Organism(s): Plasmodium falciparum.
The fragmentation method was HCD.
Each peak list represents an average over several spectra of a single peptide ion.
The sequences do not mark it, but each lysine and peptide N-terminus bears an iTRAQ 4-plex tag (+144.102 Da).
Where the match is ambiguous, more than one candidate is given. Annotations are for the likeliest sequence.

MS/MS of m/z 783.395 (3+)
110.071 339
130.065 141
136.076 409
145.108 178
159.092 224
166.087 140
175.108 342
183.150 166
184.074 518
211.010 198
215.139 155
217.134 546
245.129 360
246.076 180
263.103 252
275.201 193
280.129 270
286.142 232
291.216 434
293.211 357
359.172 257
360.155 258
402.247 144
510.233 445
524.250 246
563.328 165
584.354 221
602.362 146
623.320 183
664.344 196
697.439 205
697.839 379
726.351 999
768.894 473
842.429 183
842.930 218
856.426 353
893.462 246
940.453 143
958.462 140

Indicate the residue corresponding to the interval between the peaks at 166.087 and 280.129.
With a residue mass of 114.043, asparagine (N) matches the gap of 114.042.

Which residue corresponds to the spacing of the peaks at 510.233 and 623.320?
The residue matching the gap of 113.087 is leucine or isoleucine (L/I), residue mass 113.084.

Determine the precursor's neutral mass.
Evaluating 3 × (m/z − 1.00728) gives 2347.163 Da.

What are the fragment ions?
110.071 = imm. H | 136.076 = imm. Y | 145.108 = cleaved tag | 166.087 = y_1 | 263.103 = y_2-NH3 | 280.129 = y_2 | 286.142 = internal DGL | 359.172 = internal PFN | 510.233 = b_3 | 524.250 = y_4 | 623.320 = b_4 | 697.839 = b_11^2+ | 726.351 = b_12^2+ | 856.426 = b_14^2+ | 940.453 = b_7-H2O | 958.462 = b_7

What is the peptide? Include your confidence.
YSDITFSLAHDGLFLPFNF - secure